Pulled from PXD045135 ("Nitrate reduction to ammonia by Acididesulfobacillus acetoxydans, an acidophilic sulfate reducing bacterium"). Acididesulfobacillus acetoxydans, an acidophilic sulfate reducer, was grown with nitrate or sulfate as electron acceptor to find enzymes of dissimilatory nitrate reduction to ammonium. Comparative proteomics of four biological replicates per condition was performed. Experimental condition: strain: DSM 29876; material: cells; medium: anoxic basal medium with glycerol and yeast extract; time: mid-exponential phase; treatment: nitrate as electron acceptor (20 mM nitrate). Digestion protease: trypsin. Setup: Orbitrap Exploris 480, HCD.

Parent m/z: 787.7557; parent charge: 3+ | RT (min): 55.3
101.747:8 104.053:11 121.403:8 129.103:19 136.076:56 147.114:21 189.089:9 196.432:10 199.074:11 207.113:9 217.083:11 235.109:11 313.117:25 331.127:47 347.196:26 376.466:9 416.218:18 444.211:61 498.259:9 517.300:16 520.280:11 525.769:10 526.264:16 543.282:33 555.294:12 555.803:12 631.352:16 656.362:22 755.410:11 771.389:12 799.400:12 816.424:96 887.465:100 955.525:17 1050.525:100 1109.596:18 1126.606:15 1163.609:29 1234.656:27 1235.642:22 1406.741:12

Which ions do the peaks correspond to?
y1 +K = 147.11, y3 +AE = 347.20, y5 +GL = 517.30, y6 +N = 631.35, y8 +GQ = 816.42, y9 +A = 887.47, y10 +Y = 1050.53, y10^2 = 525.77, y11 +L = 1163.61, y12 +A = 1234.66, y14 +TA = 1406.74, b2 +DT = 217.08, b3 +N = 331.13, b4 +L = 444.21, b5 +V = 543.28, b6 +L = 656.36, b7 +D = 771.39, b9 +LA = 955.53, y1-H2O = 129.10, y8-NH3 = 799.40, b2-H2O = 199.07, b3-H2O = 313.12, b5-NH3 = 526.26, b11-H2O = 1109.60, a2 = 189.09, a4 = 416.22, internal YA-CO = 207.11, internal YA = 235.11, imm. Y = 136.08

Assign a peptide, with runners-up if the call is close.
DTNLVLDLATAALYAGQNGLAEK
Certainty: 99%

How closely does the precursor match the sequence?
The calculated m/z equals 787.7481; accordingly, the error equals +9.7 ppm.

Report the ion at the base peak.
You are looking at y10 at m/z 1050.525, which corresponds to the last 10 residues (YAGQNGLAEK), charge 1+.

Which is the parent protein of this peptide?
TPR repeat region circular profile (DEACI_0401, A0A8S0WL19), residues 124 to 146.

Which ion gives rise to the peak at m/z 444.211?
The signal at m/z 444.211 is annotated b4: the first 4 residues (DTNL), charge 1+.